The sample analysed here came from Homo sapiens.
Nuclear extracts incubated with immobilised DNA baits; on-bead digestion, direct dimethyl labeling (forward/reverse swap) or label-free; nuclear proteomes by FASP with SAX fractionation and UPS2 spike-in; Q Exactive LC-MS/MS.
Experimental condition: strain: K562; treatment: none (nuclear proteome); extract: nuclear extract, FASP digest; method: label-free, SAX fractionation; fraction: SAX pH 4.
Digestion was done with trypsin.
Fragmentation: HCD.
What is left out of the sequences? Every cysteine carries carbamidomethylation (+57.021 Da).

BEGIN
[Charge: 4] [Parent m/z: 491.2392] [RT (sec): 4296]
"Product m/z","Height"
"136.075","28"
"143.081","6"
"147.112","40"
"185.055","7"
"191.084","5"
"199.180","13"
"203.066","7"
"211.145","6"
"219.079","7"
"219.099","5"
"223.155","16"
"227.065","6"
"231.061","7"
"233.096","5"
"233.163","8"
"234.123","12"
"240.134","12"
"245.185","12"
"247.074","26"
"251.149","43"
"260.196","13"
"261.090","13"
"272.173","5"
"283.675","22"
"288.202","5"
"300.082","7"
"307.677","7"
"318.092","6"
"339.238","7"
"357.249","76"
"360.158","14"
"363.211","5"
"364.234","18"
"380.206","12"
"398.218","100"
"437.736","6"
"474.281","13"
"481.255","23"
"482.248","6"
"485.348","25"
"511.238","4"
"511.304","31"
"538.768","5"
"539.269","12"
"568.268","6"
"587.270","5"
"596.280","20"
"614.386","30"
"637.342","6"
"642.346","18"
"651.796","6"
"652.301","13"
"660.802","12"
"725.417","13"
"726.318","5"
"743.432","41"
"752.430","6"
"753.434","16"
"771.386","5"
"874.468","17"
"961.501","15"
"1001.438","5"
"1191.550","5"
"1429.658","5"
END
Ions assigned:
| m/z | ion |
|---|---|
| 147.112 | y1 |
| 185.055 | internal-DS-H2O |
| 191.084 | internal-SM-CO |
| 203.066 | internal-DS |
| 211.145 | internal-PL |
| 219.079 | internal-SM |
| 223.155 | internal-LH-CO |
| 231.061 | internal-DD |
| 233.096 | internal-ME-CO |
| 233.163 | a2 |
| 251.149 | internal-LH |
| 260.196 | y2 |
| 261.090 | internal-ME |
| 300.082 | internal-DDS-H2O |
| 318.092 | internal-DDS |
| 339.238 | y3-H2O |
| 357.249 | y3 |
| 363.211 | y6-H2O^2 |
| 364.234 | internal-LHI |
| 380.206 | b3-H2O |
| 398.218 | b3 |
| 437.736 | y7^2 |
| 481.255 | y8^2 |
| 485.348 | y4 |
| 511.304 | b4 |
| 538.768 | y9^2 |
| 587.270 | y10-H2O^2 |
| 596.280 | y10^2 |
| 614.386 | y5 |
| 642.346 | b5 |
| 651.796 | y11-H2O^2 |
| 660.802 | y11^2 |
| 725.417 | y6-H2O |
| 726.318 | y12^2 |
| 743.432 | y6 |
| 771.386 | b6 |
| 874.468 | y7 |
| 961.501 | y8 |
| 1001.438 | b8 |
| 1191.550 | y10 |
Leading candidate: FLHIMEDDSMEEKPLK
Posterior probability: 99%
Mods: none
Precursor error: +0.1 ppm
Protein: Lysine-specific demethylase 5A (KDM5A, P29375)
Position in protein: 1480-1495
Taxon: Homo sapiens
Order not fixed by the main ion series: F1-H3